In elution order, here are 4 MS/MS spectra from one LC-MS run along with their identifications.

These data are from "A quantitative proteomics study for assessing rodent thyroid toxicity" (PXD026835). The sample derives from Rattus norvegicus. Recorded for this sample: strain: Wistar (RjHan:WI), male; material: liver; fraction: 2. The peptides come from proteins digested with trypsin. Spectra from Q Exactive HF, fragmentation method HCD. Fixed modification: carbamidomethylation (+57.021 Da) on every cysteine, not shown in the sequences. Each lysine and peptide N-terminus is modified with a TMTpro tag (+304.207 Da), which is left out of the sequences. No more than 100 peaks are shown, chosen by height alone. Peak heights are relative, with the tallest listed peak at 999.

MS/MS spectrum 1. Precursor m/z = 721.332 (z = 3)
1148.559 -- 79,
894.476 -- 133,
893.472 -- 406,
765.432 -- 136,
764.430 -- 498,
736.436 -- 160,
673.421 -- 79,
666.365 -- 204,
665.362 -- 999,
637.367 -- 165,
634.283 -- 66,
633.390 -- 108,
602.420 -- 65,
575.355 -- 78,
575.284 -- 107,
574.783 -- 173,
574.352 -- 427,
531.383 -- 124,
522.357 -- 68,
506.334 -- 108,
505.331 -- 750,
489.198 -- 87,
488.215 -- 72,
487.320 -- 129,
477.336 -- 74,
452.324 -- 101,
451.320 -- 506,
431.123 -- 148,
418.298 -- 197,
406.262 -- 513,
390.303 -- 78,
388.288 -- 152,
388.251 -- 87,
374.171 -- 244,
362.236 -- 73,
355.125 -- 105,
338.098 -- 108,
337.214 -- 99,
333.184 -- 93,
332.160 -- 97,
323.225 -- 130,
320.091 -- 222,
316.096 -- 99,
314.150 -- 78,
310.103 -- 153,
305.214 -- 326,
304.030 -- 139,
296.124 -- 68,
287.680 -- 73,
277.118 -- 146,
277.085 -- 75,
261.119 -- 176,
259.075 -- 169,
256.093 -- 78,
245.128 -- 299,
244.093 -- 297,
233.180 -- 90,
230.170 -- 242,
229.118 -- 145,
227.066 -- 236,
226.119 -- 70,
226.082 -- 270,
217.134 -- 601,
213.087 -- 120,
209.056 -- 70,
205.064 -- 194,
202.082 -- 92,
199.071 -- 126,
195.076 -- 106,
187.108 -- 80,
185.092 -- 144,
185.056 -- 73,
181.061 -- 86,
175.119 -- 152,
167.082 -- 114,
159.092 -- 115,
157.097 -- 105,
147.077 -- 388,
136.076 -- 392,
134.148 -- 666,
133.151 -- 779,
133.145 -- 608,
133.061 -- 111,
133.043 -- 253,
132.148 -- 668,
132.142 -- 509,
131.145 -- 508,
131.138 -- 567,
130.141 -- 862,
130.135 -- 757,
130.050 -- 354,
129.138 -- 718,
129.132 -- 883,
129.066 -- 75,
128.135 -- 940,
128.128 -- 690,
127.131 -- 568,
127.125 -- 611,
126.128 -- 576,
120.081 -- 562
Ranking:
1) TVCVEM(ox)GDVESPFENQ via the M+1 peak | high, 99%
Assigned peaks:
147.077,y1
261.119,y2
634.283,y5
406.262,b1
505.331,b2
665.362,b3
764.430,b4
893.472,b5
129.066,y1-H2O
244.093,y2-NH3
487.320,b2-H2O
1148.559,b8-CH4SO
477.336,a2
637.367,a3
736.436,a4
314.150,int(SPF-H2O)
320.091,int(M(ox)GD)
332.160,int(SPF)
374.171,int(PFE)
488.215,int(VCVE)
120.081,imm(F)
133.043,imm(C(cam))
305.214,whole tag
126.128,tag reporter
127.125,tag reporter
127.131,tag reporter
128.128,tag reporter
128.135,tag reporter
129.132,tag reporter
129.138,tag reporter
130.135,tag reporter
130.141,tag reporter
131.138,tag reporter
131.145,tag reporter
132.142,tag reporter
132.148,tag reporter
133.145,tag reporter
133.151,tag reporter
134.148,tag reporter
506.334,b2 M+1
666.365,b3 M+1
765.432,b4 M+1
894.476,b5 M+1

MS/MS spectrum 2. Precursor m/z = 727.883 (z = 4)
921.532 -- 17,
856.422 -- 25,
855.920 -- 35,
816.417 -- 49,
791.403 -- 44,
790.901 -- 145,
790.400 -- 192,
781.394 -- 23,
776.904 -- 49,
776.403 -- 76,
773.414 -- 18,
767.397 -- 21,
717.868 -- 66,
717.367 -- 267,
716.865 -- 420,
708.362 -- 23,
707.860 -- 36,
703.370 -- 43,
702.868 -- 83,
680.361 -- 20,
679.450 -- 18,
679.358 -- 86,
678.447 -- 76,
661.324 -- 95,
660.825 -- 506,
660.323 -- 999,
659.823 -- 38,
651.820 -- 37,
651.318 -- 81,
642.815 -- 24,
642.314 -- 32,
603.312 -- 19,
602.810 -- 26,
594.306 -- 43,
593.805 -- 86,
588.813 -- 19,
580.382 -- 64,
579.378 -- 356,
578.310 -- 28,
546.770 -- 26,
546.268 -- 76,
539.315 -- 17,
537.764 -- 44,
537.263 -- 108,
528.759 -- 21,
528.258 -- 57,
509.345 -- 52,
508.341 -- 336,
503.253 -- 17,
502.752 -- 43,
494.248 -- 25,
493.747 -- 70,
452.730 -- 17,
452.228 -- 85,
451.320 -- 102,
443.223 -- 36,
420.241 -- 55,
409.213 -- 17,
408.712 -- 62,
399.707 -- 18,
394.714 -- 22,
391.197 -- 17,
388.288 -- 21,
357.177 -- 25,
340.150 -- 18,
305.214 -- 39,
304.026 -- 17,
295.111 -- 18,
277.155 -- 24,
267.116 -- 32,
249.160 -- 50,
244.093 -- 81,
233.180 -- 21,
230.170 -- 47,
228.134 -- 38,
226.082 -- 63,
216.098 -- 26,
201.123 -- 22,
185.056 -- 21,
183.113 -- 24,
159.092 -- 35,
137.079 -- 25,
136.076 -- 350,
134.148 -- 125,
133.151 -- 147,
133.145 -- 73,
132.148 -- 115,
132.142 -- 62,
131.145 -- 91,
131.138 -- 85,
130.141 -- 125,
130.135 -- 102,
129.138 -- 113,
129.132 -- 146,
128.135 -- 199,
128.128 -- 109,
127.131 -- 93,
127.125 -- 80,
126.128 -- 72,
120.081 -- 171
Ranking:
1) DGTTHSTSLDLFMYLNEVAGK via the M+1 peak | high, 99%
Assigned peaks:
451.320,y1
508.341,y2
579.378,y3
678.447,y4
921.532,y6
420.241,b1
578.310,b3
679.358,b4
816.417,b5
408.712,b5++
452.228,b6++
502.752,b7++
546.268,b8++
602.810,b9++
660.323,b10++
716.865,b11++
790.400,b12++
855.920,b13++
399.707,b5-H2O++
443.223,b6-H2O++
493.747,b7-H2O++
537.263,b8-H2O++
593.805,b9-H2O++
651.318,b10-H2O++
707.860,b11-H2O++
781.394,b12-H2O++
183.113,int(SL-H2O)
201.123,int(SL)
216.098,int(NE-CO)
226.082,int(NE-H2O)
228.134,int(LN)
244.093,int(NE)
249.160,int(YL-CO)
267.116,int(MY-CO)
277.155,int(YL)
295.111,int(MY)
357.177,int(LNE)
391.197,int(YLN)
120.081,imm(F)
136.076,imm(Y)
305.214,whole tag
126.128,tag reporter
127.125,tag reporter
127.131,tag reporter
128.128,tag reporter
128.135,tag reporter
129.132,tag reporter
129.138,tag reporter
130.135,tag reporter
130.141,tag reporter
131.138,tag reporter
131.145,tag reporter
132.142,tag reporter
132.148,tag reporter
133.145,tag reporter
133.151,tag reporter
134.148,tag reporter
137.079,imm(Y) M+1
409.213,b5++ M+1
452.730,b6++ M+1
494.248,b7-H2O++ M+1
503.253,b7++ M+1
509.345,y2 M+1
537.764,b8-H2O++ M+1
546.770,b8++ M+1
580.382,y3 M+1
594.306,b9-H2O++ M+1
603.312,b9++ M+1
651.820,b10-H2O++ M+1
660.825,b10++ M+1
661.324,b10++ M+2
679.450,y4 M+1
680.361,b4 M+1
708.362,b11-H2O++ M+1
717.367,b11++ M+1
717.868,b11++ M+2
790.901,b12++ M+1
791.403,b12++ M+2
856.422,b13++ M+1

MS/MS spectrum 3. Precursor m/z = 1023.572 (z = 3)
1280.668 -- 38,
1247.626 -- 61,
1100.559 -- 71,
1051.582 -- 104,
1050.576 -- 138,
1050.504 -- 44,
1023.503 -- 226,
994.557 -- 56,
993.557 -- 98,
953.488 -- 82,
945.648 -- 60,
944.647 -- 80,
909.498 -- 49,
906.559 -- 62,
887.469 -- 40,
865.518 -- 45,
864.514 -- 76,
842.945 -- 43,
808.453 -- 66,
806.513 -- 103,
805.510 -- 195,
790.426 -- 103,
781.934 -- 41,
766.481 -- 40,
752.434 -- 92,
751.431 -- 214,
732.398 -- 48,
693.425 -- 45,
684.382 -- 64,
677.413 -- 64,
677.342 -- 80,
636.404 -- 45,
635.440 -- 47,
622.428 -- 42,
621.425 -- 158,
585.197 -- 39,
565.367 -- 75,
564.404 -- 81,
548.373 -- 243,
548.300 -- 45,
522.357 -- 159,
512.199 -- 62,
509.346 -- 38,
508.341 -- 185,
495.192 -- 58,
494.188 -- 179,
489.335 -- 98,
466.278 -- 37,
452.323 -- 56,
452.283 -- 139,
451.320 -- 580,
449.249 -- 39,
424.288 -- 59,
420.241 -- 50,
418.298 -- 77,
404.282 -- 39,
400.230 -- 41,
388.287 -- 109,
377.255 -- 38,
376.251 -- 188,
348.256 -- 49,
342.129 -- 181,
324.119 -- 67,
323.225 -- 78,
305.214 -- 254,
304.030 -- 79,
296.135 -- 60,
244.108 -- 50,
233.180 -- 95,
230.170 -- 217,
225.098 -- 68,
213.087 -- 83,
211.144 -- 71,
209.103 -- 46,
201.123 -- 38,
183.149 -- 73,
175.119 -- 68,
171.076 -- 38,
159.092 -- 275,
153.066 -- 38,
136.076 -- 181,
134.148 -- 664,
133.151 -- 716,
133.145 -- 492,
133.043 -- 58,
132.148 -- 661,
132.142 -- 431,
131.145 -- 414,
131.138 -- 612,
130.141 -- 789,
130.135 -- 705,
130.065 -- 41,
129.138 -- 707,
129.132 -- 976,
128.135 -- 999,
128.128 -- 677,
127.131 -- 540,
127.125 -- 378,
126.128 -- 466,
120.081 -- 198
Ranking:
1) AIFDLEGWQISHAFQITPSVAK via the M+2 peak | high, 99%
Assigned peaks:
451.320,y1
522.357,y2
621.425,y3
805.510,y5
906.559,y6
376.251,b1
489.335,b2
636.404,b3
751.431,b4
864.514,b5
993.557,b6
1050.576,b7
1280.668,y20-H2O++
348.256,a1
296.135,int(SHA)
120.081,imm(F)
159.092,imm(W)
305.214,whole tag
126.128,tag reporter
127.125,tag reporter
127.131,tag reporter
128.128,tag reporter
128.135,tag reporter
129.132,tag reporter
129.138,tag reporter
130.135,tag reporter
130.141,tag reporter
131.138,tag reporter
131.145,tag reporter
132.142,tag reporter
132.148,tag reporter
133.145,tag reporter
133.151,tag reporter
134.148,tag reporter
377.255,b1 M+1
452.323,y1 M+1
622.428,y3 M+1
752.434,b4 M+1
806.513,y5 M+1
865.518,b5 M+1
994.557,b6 M+1
1051.582,b7 M+1

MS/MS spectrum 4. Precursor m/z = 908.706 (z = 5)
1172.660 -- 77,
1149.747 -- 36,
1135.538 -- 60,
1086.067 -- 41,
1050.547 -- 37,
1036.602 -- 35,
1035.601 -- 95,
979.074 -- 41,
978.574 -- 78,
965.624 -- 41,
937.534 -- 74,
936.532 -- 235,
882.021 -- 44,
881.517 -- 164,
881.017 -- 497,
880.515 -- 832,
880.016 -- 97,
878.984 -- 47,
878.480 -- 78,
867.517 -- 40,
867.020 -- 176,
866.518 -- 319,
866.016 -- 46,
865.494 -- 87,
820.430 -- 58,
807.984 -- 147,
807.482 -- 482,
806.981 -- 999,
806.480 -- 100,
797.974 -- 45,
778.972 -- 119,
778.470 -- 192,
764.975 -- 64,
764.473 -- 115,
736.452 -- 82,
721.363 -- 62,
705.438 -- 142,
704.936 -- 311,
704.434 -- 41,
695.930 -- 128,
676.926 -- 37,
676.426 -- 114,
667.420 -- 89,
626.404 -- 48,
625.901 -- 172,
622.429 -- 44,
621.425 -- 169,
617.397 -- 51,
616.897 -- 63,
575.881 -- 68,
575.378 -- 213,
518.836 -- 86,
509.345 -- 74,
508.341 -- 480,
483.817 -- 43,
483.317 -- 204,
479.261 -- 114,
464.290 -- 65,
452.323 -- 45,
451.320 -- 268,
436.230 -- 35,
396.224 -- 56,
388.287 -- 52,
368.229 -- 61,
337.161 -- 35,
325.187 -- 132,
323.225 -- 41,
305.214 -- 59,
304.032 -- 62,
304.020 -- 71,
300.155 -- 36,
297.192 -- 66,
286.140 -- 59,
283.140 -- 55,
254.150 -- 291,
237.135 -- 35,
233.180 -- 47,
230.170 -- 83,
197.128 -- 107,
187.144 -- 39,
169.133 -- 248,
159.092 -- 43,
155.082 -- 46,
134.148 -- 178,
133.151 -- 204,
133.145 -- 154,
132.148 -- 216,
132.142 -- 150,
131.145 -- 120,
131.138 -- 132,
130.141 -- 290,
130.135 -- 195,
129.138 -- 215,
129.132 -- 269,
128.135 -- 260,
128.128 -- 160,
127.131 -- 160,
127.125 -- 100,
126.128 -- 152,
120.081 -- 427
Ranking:
1) KLDALTTGFGFPVGAATLADEVGIDVAQHVAEDLGK via the M+1 peak | high, 99%
Assigned peaks:
451.320,y1
508.341,y2
621.425,y3
736.452,y4
865.494,y5
936.532,y6
1035.601,y7
1172.660,y8
878.480,y14++
965.624,b3
483.317,b3++
518.836,b4++
1149.747,b5
575.378,b5++
625.901,b6++
676.426,b7++
704.936,b8++
778.470,b9++
806.981,b10++
880.515,b11++
978.574,b13++
616.897,b6-H2O++
667.420,b7-H2O++
695.930,b8-H2O++
797.974,b10-H2O++
169.133,int(PV-CO)
197.128,int(PV)
237.135,int(HV)
254.150,int(PVG)
286.140,int(EVG)
300.155,int(LDA)
325.187,int(PVGA)
337.161,int(AQH)
396.224,int(PVGAA)
436.230,int(VAQH)
120.081,imm(F)
305.214,whole tag
126.128,tag reporter
127.125,tag reporter
127.131,tag reporter
128.128,tag reporter
128.135,tag reporter
129.132,tag reporter
129.138,tag reporter
130.135,tag reporter
130.141,tag reporter
131.138,tag reporter
131.145,tag reporter
132.142,tag reporter
132.148,tag reporter
133.145,tag reporter
133.151,tag reporter
134.148,tag reporter
452.323,y1 M+1
483.817,b3++ M+1
509.345,y2 M+1
575.881,b5++ M+1
617.397,b6-H2O++ M+1
622.429,y3 M+1
626.404,b6++ M+1
676.926,b7++ M+1
705.438,b8++ M+1
778.972,b9++ M+1
807.482,b10++ M+1
807.984,b10++ M+2
878.984,y14++ M+1
881.017,b11++ M+1
881.517,b11++ M+2
882.021,b11++ M+3
937.534,y6 M+1
979.074,b13++ M+1
1036.602,y7 M+1